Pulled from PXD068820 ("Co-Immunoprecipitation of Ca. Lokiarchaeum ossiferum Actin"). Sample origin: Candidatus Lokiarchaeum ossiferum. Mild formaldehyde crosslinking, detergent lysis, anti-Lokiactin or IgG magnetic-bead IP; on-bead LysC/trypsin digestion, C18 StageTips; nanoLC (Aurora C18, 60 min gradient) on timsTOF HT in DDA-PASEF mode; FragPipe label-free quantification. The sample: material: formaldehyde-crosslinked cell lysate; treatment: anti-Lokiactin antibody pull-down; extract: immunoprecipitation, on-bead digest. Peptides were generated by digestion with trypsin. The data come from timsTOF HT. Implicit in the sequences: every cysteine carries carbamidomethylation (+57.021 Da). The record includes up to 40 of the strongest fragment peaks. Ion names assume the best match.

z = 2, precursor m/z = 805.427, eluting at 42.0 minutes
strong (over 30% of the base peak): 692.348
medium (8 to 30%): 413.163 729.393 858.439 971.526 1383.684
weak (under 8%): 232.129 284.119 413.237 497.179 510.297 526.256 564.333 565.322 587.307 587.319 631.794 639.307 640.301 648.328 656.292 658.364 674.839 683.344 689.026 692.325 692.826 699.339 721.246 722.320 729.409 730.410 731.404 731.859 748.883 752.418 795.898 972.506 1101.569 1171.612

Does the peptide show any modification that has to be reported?
None.

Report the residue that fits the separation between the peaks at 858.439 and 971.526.
The gap equals 113.087 and corresponds to leucine or isoleucine (L/I), which has a residue mass of 113.084.

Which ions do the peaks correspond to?
y5 = 587.319; y6 +A = 658.364; y7 +A = 729.393; y8 +E = 858.439; y9 +L = 971.526; y11 +AE = 1171.612; y13 +PD = 1383.684; y13 2+ = 692.348; y14 2+ +L = 748.883; b5 = 510.297; b7 +EL = 752.418; y13-H2O 2+ = 683.344; PDAE internal = 413.163

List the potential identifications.
ILPDAELEAANQGIR (secure)

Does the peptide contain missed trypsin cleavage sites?
There are none.

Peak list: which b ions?
b5 and b7.

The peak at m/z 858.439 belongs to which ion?
m/z 858.439 represents y8, namely the last 8 residues (EAANQGIR), charge 1+.